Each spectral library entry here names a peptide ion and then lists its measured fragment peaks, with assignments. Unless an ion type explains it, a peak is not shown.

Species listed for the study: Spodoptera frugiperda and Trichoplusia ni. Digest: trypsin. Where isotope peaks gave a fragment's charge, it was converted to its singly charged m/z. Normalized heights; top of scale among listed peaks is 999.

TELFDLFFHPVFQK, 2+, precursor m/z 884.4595
110.072	145	H immonium
120.081	214	F immonium
129.102	98	y1-H2O
130.086	76	y1-NH3
147.113	117	y1
169.134	46	int. PV-CO
197.128	105	int. PV
201.124	43	int. DL-CO
203.102	397	a2
213.087	32	b2-H2O
215.139	33	int. EL-CO
229.118	46	int. DL
231.097	999	b2
233.165	87	int. LF-CO
235.121	46	int. HP
243.133	26	int. EL
248.139	21	int. FQ-CO
257.161	61	y2-H2O
258.144	101	y2-NH3
261.160	65	int. LF
263.102	53	int. FD
275.171	67	y2
276.134	68	int. FQ
285.134	58	int. FH
326.171	40	b3-H2O
334.187	26	int. HPV
344.181	233	b3
376.187	248	int. LFD
422.240	183	y3
432.204	71	int. FFH
472.254	95	int. PVFQ
481.258	34	int. FHPV
491.251	20	b4
521.309	51	y4
523.257	33	int. FDLF
545.285	34	int. LFFH
588.267	49	b5-H2O
601.335	45	y5-NH3
606.279	34	b5
618.361	616	y5
701.354	28	b6-H2O
755.417	103	y6
866.426	19	b7
902.489	70	y7
1049.556	147	y8
1150.566	44	b9
1162.645	92	y9
1277.661	134	y10
1424.736	99	y11
ID confidence: almost certain

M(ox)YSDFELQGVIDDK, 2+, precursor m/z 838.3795
120.081	533	F immonium
129.102	267	y1-H2O
130.087	149	y1-NH3
136.076	217	Y immonium
147.113	256	y1
247.108	171	b2-CH4SO
262.140	409	y2
283.111	999	a2
311.106	384	b2
334.141	91	b3-CH4SO
377.167	289	y3
398.138	109	b3
490.253	347	y4
513.163	100	b4
589.321	77	y5
646.343	401	y6
756.389	103	y7-H2O
757.375	191	y7-NH3
774.404	98	y7
887.484	270	y8
1016.526	190	y9
1163.603	164	y10
1278.621	93	y11
1365.654	279	y12
ID confidence: almost certain